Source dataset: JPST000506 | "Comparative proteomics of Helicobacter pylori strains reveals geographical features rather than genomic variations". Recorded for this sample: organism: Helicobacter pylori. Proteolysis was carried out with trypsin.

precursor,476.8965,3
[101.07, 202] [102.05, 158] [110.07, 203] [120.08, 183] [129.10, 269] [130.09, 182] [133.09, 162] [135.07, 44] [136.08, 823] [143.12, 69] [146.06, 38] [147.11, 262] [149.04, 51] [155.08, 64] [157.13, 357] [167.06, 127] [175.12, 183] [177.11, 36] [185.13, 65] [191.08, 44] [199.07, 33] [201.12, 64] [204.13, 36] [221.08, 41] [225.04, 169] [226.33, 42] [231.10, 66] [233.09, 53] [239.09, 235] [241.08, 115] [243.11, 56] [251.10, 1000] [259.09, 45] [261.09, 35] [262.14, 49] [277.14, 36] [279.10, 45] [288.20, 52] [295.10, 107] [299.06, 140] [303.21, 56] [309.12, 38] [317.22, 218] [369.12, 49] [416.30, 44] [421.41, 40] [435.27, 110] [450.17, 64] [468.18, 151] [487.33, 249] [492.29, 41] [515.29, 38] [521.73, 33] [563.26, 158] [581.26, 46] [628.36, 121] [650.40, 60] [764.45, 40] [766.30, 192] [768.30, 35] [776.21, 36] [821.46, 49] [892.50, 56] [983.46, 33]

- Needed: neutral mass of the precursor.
  Result 1427.668 Da; calc: (m/z − 1.00728) × 3.

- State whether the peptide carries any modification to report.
  No, there is none to report.

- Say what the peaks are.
  102.05 -> imm E; 129.10 -> y1-H2O; 130.09 -> y1-NH3; 136.08 -> imm Y; 147.11 -> y1; 243.11 -> internal AGN; 251.10 -> a2; 261.09 -> b2-H2O; 279.10 -> b2; 303.21 -> y2; 416.30 -> y3; 487.33 -> y4; 650.40 -> y5; 764.45 -> y6; 821.46 -> y7; 892.50 -> y8

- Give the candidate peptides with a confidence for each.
  * DYEEAGNYAIRK (99%)

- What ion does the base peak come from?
  That's a2 at m/z 251.10, in other words the first 2 residues (DY), charge 1+, minus CO.

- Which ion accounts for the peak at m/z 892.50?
  The peak at m/z 892.50 belongs to y8, i.e. the last 8 residues (AGNYAIRK), charge 1+.

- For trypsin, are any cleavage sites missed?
  After R11; 1 in total.